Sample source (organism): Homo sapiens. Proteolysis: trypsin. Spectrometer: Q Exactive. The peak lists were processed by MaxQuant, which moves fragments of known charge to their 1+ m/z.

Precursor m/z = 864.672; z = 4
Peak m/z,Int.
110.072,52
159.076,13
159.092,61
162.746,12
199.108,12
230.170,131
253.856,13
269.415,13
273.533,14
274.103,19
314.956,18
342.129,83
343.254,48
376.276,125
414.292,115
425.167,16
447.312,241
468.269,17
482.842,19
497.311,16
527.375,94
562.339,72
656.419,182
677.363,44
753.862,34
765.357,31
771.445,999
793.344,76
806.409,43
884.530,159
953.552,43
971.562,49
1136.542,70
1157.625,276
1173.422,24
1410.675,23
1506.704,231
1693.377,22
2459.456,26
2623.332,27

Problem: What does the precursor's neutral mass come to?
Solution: With 1.00728 as the proton mass, (m/z − 1.00728) × 4 = 3454.659 Da.

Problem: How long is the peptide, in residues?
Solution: It contains 28 residues.

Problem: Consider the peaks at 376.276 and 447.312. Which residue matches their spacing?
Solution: Gap: 71.036 | Match: alanine (A) | Residue mass: 71.037

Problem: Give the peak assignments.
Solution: y1 +K[+229.1629] at 376.276, y2 +A at 447.312, y3 +D at 562.339, y4 +D at 677.363, y5 +E at 806.409, y8 +SGW at 1136.542, y11 +PSW at 1506.704, y11(2+) at 753.862, b1 +[+229.1629]-L at 343.254, b2 +A at 414.292, b3 +L at 527.375, b4 +E at 656.419, b5 +D at 771.445, b6 +I at 884.530, b7 +S at 971.562, b9 +AD at 1157.625, b7-H2O at 953.552, internal SA at 159.076, internal SAD at 274.103, internal DPE at 342.129, imm(H) at 110.072, imm(W) at 159.092, whole tag at 230.170

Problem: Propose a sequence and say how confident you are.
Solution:
- [+229.1629]-LALEDISADPEDTVGGHPSWSGWEDDAK[+229.1629] - very high, 99%

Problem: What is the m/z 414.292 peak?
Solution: At m/z 414.292: b2, corresponding to the first 2 residues (LA), charge 1+.